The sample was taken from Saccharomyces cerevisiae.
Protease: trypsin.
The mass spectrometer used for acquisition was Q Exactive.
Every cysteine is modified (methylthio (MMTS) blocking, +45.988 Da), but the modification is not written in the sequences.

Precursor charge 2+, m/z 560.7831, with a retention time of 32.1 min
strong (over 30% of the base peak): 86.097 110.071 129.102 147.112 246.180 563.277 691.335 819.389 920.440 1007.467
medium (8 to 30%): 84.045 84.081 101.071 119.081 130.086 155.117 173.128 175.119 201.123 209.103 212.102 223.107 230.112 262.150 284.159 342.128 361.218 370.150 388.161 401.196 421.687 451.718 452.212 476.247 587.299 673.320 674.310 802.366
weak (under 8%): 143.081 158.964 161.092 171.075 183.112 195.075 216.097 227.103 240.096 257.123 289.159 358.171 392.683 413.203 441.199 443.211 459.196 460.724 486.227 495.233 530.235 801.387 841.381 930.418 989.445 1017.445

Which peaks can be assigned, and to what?
m/z 84.045: Q-NH3 immonium
m/z 86.097: L/I immonium
m/z 101.071: Q immonium
m/z 173.128: a2
m/z 175.119: y1
m/z 183.112: b2-H2O
m/z 201.123: b2
m/z 212.102: internal TQ-H2O
m/z 216.097: internal QS
m/z 230.112: internal TQ
m/z 257.123: internal QQ
m/z 262.150: y2
m/z 284.159: b3-H2O
m/z 358.171: internal TQQ
m/z 361.218: y3
m/z 401.196: y7-H2O^2+
m/z 413.203: b4-NH3
m/z 451.718: y8-H2O^2+
m/z 452.212: y8-NH3^2+
m/z 460.724: y8^2+
m/z 476.247: y4
m/z 495.233: y9-H2O^2+
m/z 563.277: y5
m/z 673.320: y6-H2O
m/z 674.310: y6-NH3
m/z 691.335: y6
m/z 801.387: y7-H2O
m/z 802.366: y7-NH3
m/z 819.389: y7
m/z 920.440: y8
m/z 1007.467: y9

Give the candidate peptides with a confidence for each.
ISTQQSDVSR 0.99
Probable second peptide in the scan: SYHAASQM(ox)AKPEDVK [z=3] - y1 147.112, y2 246.180, b3 388.161, b4 459.196, b5 530.235, y5 587.299